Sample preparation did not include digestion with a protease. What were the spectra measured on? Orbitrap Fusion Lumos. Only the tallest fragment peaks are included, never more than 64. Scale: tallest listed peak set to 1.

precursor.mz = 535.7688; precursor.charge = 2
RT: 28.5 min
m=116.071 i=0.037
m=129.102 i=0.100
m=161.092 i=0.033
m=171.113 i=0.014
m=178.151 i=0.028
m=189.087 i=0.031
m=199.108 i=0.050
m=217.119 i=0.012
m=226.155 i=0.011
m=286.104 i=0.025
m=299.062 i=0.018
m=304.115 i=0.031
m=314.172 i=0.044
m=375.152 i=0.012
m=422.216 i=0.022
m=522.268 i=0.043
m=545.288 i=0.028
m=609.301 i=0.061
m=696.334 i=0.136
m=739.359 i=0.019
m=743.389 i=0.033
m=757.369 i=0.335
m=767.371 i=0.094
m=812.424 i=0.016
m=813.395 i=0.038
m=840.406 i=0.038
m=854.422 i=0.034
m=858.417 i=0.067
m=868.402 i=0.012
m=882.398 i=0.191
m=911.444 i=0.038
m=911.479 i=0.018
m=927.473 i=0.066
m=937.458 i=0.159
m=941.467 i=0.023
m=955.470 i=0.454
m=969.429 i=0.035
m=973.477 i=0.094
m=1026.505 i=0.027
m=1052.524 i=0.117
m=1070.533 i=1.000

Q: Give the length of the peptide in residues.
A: The peptide has 9 residues.

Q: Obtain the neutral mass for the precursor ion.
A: 1069.523 Da; that is (m/z − 1.00728) times 2.

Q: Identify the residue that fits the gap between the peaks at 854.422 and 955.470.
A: The spacing of 101.048 matches threonine (T), whose residue mass is 101.048.

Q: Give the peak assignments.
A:
| m/z | ion |
|---|---|
| 116.071 | y1+ |
| 217.119 | y2+ |
| 314.172 | y3+ |
| 545.288 | b4+ |
| 757.369 | b6+ |
| 854.422 | b7+ |
| 955.470 | b8+ |
| 199.108 | y2-H2O+ |
| 767.371 | y7-H2O+ |
| 739.359 | b6-H2O+ |
| 937.458 | b8-H2O+ |
| 927.473 | a8+ |
| 1070.533 | p+ |

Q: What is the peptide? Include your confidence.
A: REMKPDPTP, high, 99%
Looks chimeric with: TSDASSPRSY/2 at m/z 535.74, with b2+ 189.087, b3+ 304.115, b4+ 375.152, y4+ 522.268, y5+ 609.301, y6+ 696.334, y8+ 882.398, y9+ 969.429